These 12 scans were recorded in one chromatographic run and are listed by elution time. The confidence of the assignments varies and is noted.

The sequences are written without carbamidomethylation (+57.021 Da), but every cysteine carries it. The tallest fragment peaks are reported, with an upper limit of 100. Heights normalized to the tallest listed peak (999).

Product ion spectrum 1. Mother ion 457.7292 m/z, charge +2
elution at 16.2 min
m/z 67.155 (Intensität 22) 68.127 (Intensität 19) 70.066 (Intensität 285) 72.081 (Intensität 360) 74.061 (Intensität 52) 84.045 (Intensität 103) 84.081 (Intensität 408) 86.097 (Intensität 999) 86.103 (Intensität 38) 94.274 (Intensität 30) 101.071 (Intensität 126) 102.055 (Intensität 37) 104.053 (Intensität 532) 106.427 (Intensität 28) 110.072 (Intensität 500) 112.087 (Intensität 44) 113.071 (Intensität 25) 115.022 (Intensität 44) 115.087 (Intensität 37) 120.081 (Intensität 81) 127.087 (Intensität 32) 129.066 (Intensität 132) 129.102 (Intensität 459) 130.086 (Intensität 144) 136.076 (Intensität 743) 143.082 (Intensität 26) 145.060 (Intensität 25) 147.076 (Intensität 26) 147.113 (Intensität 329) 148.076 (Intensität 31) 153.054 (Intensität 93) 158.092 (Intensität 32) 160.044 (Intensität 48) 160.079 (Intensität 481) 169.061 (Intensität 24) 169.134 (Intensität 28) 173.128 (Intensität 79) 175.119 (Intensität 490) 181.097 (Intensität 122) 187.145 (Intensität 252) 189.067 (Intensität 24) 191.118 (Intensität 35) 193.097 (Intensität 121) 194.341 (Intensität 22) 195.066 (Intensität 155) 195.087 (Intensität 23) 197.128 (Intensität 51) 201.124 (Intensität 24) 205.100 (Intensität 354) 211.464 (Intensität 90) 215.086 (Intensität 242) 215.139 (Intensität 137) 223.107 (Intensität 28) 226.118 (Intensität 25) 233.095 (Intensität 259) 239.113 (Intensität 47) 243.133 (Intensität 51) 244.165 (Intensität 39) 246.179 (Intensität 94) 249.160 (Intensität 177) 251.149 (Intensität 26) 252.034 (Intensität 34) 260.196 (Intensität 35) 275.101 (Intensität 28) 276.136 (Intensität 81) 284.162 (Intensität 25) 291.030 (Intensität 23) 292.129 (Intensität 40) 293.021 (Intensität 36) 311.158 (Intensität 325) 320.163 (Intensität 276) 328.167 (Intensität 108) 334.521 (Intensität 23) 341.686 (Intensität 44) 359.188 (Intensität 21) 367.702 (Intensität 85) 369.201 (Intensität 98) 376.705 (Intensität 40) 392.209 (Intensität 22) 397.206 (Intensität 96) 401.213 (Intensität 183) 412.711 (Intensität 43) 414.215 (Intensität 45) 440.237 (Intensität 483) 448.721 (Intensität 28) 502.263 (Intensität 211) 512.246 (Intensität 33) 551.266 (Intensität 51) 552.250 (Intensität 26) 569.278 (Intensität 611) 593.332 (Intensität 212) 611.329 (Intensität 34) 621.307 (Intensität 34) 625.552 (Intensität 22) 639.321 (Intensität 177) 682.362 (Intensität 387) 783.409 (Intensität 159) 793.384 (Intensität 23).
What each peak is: imm. L/I (86.097), y5 (569.278), imm. M (104.053), imm. H (110.072), y1 (175.119), y4 (440.237), y6 (682.362), a2 (205.100), b2 (233.095), TI-CO internal (187.145), b2-H2O (215.086), y7 (783.409), TI internal (215.139), AG internal (129.066), AG-CO internal (101.071), b3-H2O (328.167), imm. E-H2O (84.045), y3 (369.201), y5-H2O++ (276.136), imm. T (74.061), y5-H2O (551.266), IE internal (243.133), TI-H2O internal (197.128), imm. R-NH3 (112.087), y6++ (341.686), imm. E (102.055), y1-NH3 (158.092), precursor-H2O++ (448.721), y5-NH3 (552.250), GH internal (195.087), y7++ (392.209)
Proposed peptides: {"MTIEAGHR": 0.95}
Modified residues: none
Measured neutral mass: 913.444 Da

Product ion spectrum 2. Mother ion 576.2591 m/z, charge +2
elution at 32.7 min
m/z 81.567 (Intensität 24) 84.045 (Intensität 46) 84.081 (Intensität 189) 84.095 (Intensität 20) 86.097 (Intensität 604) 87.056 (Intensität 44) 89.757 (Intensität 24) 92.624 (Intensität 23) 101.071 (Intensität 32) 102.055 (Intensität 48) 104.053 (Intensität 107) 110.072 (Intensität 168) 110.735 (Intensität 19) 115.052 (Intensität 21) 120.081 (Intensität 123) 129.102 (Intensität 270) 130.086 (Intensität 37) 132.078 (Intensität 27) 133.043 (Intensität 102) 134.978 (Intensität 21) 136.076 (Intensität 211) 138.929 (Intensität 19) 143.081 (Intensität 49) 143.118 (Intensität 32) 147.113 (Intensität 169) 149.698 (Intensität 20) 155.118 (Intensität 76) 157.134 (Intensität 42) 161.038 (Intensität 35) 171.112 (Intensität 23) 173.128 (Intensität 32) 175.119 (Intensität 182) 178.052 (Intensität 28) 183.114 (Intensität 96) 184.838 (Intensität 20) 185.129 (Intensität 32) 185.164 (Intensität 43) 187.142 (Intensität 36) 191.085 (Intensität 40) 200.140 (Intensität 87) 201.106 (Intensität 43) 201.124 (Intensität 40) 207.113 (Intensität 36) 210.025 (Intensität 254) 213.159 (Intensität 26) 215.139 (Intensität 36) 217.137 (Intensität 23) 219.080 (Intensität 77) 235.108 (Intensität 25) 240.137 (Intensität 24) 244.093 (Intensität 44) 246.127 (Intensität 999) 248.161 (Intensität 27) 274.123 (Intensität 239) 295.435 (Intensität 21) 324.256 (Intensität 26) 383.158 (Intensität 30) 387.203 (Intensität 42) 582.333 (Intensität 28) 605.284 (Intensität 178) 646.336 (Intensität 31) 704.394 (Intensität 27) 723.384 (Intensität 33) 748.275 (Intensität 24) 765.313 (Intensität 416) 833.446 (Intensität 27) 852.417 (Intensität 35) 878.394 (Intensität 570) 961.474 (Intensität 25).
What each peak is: a2 (246.127), imm. L/I (86.097), y7 (878.394), y6 (765.313), b2 (274.123), y1 (175.119), y5 (605.284), a1 (133.043), imm. N (87.056), b3 (387.203), y6++ (383.158), y6-NH3 (748.275)
Proposed peptides: {"CILCGNCVR": 0.50}
Measured neutral mass: 1150.504 Da

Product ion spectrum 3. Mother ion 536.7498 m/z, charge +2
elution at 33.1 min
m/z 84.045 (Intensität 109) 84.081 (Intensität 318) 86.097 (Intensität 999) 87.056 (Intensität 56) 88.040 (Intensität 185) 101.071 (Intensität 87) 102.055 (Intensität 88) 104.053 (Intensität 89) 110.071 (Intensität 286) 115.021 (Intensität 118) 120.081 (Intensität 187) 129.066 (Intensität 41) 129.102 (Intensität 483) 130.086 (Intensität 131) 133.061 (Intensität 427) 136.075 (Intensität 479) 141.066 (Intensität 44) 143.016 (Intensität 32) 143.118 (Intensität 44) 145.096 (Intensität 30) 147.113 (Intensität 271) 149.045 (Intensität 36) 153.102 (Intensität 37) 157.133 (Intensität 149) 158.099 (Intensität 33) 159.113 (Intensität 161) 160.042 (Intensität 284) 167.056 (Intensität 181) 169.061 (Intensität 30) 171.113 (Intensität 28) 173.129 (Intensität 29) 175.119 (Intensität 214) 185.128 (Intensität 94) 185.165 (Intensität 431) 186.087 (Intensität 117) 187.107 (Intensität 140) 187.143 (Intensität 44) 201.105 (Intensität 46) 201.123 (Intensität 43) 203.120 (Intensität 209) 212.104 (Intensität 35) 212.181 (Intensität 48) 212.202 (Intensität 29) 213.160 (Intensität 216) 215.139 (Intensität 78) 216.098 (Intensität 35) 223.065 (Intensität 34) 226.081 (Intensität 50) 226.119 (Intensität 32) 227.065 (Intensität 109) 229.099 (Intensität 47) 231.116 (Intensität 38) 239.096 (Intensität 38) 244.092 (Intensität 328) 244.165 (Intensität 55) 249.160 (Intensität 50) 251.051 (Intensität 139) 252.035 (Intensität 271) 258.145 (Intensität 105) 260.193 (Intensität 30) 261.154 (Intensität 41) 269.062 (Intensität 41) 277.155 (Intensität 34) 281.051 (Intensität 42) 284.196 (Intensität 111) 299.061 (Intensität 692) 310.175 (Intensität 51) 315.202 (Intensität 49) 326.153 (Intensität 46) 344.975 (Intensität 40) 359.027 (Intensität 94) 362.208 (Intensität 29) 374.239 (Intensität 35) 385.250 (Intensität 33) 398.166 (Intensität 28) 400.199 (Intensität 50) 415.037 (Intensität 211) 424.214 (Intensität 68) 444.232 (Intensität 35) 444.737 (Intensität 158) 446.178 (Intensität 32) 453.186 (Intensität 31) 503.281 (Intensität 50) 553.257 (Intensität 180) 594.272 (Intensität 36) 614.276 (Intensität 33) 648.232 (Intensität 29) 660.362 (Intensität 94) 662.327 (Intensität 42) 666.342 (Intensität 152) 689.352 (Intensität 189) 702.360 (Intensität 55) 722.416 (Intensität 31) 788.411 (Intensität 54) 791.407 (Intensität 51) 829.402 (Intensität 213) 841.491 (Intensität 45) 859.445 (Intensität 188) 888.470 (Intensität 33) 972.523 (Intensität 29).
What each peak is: imm. L/I (86.097), y1-H2O (129.102), imm. Y (136.075), b2 (244.092), imm. K-NH3 (84.081), y1 (147.113), y6 (829.402), a1 (88.040), y4 (553.257), y5 (666.342), y1-NH3 (130.086), b2-NH3 (227.065), imm. E-H2O (84.045), imm. E (102.055), imm. Q (101.071), y3 (424.214), imm. N (87.056), y2 (310.175), b2-H2O (226.081), a2 (216.098)
Proposed peptides: {"DQYIENYK": 0.95}
Modified residues: none
Measured neutral mass: 1071.485 Da

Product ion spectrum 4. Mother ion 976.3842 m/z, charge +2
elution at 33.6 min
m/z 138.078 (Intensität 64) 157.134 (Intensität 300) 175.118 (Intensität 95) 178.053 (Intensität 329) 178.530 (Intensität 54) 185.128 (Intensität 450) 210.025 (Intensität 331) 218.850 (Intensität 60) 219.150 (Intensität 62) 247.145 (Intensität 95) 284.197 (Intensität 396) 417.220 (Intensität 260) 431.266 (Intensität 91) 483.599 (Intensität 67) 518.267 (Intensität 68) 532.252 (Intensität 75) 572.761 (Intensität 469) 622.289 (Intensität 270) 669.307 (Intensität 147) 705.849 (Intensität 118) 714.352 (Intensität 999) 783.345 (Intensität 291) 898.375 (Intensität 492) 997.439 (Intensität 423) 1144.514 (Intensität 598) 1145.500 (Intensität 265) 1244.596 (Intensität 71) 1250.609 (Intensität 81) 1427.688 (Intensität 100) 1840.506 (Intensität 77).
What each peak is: -
Proposed peptides: unknown
Measured neutral mass: 1950.754 Da

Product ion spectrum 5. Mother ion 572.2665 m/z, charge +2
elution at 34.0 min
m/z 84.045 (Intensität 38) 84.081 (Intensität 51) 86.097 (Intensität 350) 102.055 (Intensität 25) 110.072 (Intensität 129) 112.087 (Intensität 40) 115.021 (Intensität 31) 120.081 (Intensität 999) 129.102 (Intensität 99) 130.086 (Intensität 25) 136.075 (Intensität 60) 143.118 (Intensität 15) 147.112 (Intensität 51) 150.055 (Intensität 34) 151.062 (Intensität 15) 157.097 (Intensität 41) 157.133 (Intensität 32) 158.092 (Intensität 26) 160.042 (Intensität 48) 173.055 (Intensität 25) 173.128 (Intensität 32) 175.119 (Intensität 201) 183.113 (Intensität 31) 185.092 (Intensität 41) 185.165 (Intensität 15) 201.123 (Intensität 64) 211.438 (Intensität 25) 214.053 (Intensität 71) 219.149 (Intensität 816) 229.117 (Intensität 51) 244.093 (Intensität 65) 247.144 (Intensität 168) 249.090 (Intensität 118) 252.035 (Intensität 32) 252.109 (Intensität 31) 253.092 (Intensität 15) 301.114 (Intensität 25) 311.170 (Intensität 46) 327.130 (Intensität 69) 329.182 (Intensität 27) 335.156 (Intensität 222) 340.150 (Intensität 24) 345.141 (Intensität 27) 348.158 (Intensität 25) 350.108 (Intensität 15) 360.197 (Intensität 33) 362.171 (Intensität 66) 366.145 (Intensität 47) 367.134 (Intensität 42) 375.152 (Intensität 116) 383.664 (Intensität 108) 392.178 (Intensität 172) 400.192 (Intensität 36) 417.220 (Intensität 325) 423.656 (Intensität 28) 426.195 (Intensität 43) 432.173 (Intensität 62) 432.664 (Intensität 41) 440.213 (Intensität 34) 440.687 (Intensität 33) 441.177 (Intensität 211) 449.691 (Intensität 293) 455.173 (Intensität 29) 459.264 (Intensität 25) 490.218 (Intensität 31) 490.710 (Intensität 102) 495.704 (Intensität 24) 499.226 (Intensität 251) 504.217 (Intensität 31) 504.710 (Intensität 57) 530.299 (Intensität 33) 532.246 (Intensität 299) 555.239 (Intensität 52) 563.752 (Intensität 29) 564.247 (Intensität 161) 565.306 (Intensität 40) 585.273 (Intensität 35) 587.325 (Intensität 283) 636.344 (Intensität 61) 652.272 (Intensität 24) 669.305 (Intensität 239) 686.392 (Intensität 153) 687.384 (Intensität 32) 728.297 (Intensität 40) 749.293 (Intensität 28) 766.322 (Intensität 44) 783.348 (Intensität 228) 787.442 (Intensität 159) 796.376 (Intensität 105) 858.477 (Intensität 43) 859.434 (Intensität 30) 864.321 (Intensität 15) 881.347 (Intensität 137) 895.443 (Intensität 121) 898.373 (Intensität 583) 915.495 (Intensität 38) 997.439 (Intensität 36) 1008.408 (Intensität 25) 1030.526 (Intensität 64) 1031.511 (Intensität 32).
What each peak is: -
Proposed peptides: none found
Measured neutral mass: 1142.518 Da
Some peaks fit a peptide that may have been co-isolated: TM(ox)VCAGGYIR/2 at m/z 572.27, with y1 (175.119), b2 (249.090), b3 (348.158), y5 (565.306), y6 (636.344), y7 (796.376), y8 (895.443)

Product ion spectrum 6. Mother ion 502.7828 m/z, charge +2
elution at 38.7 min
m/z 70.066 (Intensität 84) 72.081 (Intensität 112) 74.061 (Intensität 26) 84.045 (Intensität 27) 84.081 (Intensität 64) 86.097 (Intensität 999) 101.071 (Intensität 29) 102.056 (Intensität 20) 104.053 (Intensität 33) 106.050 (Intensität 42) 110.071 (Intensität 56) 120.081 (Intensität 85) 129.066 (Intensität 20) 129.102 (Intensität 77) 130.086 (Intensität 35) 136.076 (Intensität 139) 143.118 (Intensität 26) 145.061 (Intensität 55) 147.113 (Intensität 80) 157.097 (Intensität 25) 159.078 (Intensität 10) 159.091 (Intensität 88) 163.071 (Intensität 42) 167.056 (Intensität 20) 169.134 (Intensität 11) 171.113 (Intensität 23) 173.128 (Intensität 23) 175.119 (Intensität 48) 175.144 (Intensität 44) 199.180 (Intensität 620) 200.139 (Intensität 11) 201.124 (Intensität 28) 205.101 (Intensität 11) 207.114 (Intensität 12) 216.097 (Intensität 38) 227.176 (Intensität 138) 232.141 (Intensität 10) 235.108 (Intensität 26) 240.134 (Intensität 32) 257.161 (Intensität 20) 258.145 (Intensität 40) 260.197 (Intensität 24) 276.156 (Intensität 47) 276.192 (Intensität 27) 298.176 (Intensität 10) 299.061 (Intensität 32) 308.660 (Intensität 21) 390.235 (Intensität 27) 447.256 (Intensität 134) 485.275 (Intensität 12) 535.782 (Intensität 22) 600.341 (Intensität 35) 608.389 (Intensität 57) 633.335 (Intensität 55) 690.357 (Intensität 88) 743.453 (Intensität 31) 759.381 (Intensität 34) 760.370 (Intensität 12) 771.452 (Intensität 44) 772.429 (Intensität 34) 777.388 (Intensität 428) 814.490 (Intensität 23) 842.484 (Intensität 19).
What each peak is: -
Proposed peptides: no peptide assigned
Measured neutral mass: 1003.551 Da

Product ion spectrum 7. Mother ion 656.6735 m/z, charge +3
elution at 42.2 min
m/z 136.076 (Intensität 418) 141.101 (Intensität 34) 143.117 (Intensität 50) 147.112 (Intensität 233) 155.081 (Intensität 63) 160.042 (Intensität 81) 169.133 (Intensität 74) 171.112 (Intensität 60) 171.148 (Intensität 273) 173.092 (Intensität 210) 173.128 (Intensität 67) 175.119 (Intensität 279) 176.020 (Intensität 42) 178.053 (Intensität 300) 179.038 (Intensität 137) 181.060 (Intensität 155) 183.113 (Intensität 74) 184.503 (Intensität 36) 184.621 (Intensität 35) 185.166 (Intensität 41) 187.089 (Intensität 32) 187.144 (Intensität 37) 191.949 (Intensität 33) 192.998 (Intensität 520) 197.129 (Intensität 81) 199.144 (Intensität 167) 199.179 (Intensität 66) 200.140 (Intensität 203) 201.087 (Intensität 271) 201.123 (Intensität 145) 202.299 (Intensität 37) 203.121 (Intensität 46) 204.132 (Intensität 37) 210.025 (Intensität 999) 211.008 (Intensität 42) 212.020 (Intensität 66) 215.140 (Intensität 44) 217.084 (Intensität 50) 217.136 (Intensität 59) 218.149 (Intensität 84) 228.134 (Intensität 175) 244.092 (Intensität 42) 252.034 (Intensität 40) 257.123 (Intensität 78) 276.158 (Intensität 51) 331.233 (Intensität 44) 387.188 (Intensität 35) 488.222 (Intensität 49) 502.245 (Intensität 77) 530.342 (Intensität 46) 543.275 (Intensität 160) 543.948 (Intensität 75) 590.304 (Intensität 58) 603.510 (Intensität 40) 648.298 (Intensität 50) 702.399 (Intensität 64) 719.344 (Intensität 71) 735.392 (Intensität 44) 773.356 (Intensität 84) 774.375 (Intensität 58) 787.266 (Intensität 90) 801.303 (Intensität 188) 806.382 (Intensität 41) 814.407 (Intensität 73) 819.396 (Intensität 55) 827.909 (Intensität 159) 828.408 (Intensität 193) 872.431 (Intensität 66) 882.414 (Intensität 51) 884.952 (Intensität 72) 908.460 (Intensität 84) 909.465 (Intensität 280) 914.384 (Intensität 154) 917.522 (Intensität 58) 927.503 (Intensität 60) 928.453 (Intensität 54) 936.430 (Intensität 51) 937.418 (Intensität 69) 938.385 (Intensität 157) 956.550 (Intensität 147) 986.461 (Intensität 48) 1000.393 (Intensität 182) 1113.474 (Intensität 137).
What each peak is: b2 (201.087), y1 (147.112), a2 (173.092), y2-H2O (200.140), y15++ isotope (828.408), y15++ (827.909), b9 (938.385), y2-NH3 (201.123), y2 (218.149), y6 (702.399), y8 (917.522), b15++ (819.396), y3 (331.233)
Proposed peptides: {"AEIGEHDADISKEEILAK": 0.80}
Measured neutral mass: 1966.999 Da

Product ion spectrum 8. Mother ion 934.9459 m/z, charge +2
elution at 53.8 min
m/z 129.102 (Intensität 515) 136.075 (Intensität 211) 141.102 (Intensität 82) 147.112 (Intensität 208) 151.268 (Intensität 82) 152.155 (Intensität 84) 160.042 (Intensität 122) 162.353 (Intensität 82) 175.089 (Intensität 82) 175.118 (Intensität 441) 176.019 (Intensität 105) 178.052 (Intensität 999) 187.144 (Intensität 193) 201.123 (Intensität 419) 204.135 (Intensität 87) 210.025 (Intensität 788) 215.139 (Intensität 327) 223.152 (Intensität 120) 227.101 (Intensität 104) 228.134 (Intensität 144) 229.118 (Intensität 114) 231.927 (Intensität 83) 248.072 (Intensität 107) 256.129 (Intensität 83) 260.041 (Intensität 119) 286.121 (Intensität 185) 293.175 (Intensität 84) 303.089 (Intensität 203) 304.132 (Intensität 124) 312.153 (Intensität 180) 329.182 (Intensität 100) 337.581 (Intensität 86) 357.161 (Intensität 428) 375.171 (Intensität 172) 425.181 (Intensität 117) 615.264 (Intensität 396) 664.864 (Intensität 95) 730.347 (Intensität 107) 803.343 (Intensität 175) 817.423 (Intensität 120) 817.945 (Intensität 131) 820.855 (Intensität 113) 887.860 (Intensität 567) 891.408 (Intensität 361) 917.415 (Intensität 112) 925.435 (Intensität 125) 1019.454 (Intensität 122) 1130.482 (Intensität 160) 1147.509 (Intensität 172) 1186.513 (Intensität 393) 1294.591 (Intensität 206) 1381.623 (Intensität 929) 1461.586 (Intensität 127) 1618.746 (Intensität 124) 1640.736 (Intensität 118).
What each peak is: y12 (1381.623), y1 (175.118), b4-H2O (357.161), y8 (891.408), y11 (1294.591), b3-H2O (286.121), b4 (375.171), b3 (304.132), a2 (175.089)
Proposed peptides: {"AMTAISFQQNCGSANLR": 0.98}
Modified residues: only the fixed ones
Measured neutral mass: 1867.877 Da

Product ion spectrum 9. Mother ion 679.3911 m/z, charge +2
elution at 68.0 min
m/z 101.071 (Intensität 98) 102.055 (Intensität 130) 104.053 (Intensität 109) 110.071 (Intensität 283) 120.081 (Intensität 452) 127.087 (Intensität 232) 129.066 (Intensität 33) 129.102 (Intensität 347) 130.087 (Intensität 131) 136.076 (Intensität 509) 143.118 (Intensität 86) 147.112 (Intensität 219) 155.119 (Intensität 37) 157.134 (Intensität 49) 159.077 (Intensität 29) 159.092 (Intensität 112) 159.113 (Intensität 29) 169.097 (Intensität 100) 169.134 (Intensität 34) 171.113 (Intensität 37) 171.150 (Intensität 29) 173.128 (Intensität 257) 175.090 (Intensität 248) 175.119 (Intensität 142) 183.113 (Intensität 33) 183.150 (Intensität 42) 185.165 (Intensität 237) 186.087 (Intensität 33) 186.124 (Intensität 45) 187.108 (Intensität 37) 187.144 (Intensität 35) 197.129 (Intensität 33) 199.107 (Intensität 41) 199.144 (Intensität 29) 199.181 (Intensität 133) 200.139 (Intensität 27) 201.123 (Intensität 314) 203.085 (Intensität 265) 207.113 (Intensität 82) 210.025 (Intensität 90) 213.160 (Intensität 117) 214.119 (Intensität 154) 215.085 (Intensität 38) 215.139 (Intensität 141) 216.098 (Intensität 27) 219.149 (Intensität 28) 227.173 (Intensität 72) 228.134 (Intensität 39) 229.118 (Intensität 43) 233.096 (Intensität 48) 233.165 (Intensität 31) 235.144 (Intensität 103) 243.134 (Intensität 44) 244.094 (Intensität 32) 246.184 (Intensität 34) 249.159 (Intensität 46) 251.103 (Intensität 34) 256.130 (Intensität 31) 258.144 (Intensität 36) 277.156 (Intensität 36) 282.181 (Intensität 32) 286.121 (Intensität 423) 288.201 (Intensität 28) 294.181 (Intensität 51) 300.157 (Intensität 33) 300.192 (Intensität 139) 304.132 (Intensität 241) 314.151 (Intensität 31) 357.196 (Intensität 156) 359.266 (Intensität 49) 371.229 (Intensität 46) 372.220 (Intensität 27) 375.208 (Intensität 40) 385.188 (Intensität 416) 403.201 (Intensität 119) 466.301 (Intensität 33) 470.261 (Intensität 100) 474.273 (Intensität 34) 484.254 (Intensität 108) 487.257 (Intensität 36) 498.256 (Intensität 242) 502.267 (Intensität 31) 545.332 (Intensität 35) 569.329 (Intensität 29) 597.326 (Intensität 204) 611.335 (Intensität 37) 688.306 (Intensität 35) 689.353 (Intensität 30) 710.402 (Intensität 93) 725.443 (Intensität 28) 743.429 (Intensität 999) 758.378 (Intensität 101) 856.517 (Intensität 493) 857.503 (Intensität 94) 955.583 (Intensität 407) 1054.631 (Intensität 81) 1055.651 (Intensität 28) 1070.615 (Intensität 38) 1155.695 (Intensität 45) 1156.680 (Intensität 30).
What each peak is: y7 (743.429), y8 (856.517), b3-H2O (286.121), b4-H2O (385.188), y9 (955.583), y1-H2O (129.102), b2 (203.085), a2 (175.090), PTGEI internal (498.256), b3 (304.132), y1 (147.112), PTGEIV internal (597.326), TVV internal (300.192), y1-NH3 (130.087), imm. E (102.055), b4 (403.201), imm. M (104.053), b5-H2O (484.254), y3 (359.266), y11 (1155.695), a4 (375.208), y5 (545.332), y2 (246.184), a5 (474.273), GEI internal (300.157), TVV-H2O internal (282.181), b5 (502.267), PTG internal (256.130), y7++ (372.220)
Proposed peptides: {"AMTVVLPTGEIVK": 0.99}
Modified residues: none
Measured neutral mass: 1356.768 Da

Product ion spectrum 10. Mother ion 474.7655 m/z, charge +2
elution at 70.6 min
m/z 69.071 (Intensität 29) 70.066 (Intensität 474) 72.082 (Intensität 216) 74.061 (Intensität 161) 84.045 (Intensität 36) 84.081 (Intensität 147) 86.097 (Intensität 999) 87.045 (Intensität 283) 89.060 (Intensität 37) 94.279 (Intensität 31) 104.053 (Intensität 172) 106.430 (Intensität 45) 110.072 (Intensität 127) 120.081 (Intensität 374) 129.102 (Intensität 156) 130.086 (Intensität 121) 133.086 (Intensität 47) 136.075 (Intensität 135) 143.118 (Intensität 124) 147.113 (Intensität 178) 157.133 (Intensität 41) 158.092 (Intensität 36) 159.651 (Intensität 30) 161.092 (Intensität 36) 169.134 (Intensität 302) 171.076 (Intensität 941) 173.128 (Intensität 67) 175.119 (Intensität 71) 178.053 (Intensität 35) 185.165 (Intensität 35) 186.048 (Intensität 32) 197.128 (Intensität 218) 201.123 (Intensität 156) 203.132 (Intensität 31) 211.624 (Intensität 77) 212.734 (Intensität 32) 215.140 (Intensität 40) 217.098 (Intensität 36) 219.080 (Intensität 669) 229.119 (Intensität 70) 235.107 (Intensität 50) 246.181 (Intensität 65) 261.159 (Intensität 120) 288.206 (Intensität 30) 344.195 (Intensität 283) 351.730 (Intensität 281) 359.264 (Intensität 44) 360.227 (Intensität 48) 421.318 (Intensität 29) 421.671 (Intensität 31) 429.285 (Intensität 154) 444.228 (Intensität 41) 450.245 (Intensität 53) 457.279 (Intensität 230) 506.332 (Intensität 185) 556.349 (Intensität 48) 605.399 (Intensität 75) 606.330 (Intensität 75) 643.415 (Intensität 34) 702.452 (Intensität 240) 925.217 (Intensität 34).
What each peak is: imm. L/I (86.097), a2 (219.080), imm. P (70.066), imm. F (120.081), PV-CO internal (169.134), PVF internal (344.195), y6++ (351.730), y6 (702.452), PVFL internal (457.279), PV internal (197.128), imm. V (72.082), y4 (506.332), y1 (147.113), imm. M (104.053), y1-H2O (129.102), imm. K-NH3 (84.081), y1-NH3 (130.086), FL internal (261.159), y5 (605.399), y2 (246.181), PVFLV internal (556.349), VFL internal (360.227), y3 (359.264)
Proposed peptides: {"DMPVFLVK": 0.95}
Modified residues: none
Measured neutral mass: 947.516 Da

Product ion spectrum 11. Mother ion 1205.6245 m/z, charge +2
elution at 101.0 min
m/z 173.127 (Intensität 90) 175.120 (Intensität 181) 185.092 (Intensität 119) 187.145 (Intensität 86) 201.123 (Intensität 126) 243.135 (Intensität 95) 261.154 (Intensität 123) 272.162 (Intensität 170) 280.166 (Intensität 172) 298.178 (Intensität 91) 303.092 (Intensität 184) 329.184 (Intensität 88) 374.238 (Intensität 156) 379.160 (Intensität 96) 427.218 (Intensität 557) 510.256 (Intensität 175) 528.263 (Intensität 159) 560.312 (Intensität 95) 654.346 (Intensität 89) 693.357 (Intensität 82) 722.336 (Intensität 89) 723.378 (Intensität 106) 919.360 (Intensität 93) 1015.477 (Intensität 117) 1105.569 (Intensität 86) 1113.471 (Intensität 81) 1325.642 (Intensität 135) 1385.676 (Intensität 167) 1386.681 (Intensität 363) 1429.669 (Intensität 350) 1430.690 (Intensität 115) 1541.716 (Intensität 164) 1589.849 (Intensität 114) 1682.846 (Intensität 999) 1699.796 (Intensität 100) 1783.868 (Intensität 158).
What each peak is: y14 (1682.846), PSIE internal (427.218), y11 (1429.669), b3-H2O (280.166), PSIET internal (528.263), y15 (1783.868), y3 (374.238), y10-NH3 (1325.642), b2 (201.123), y2 (261.154), PS internal (185.092), y7 (1015.477), y5 (723.378), y4 (560.312), IE internal (243.135), b3 (298.178), a2 (173.127), y19++ (1105.569), y8-NH3 (1113.471)
Proposed peptides: {"SIPSIETPGVSVLDEYYWLNK": 0.90}
Modified residues: none
Measured neutral mass: 2409.234 Da

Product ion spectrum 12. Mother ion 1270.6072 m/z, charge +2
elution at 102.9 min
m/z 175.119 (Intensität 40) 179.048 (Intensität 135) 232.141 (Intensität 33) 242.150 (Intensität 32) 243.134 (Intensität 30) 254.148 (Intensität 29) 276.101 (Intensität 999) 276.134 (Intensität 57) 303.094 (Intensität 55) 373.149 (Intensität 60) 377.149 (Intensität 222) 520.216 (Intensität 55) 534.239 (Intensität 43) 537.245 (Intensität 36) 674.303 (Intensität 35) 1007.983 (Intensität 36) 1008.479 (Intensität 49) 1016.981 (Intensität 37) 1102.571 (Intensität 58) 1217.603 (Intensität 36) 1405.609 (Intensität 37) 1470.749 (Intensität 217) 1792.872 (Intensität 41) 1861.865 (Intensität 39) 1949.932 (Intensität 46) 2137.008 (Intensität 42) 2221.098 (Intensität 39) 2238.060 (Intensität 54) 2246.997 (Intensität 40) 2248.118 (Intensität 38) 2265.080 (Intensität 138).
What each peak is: y2 (276.101), y3 (377.149), y1 (179.048), b3-NH3 (373.149), b2 (276.134), b4-NH3 (520.216), b16 (1949.932), b4 (537.245)
Proposed peptides: {"QFNFCSPETVREEVLLTLTPC": 0.90}
Modified residues: only the fixed ones
Measured neutral mass: 2539.200 Da

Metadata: The study compares short-read, long-read and hybrid metagenomic assemblies for gene and protein prediction. For one human fecal sample from a healthy volunteer, metatranscriptomic and metaproteomic data were used to check the metagenome-based protein predictions. The single metaproteomic run is searched against the predicted protein databases. Sample details: organism: human gut metagenome; material: feces; clinical group: healthy; extract: protein fraction from sequential DNA/RNA/protein extraction, in-gel tryptic digest. The protease used was trypsin. Tandem mass spectra were obtained on Q Exactive HF.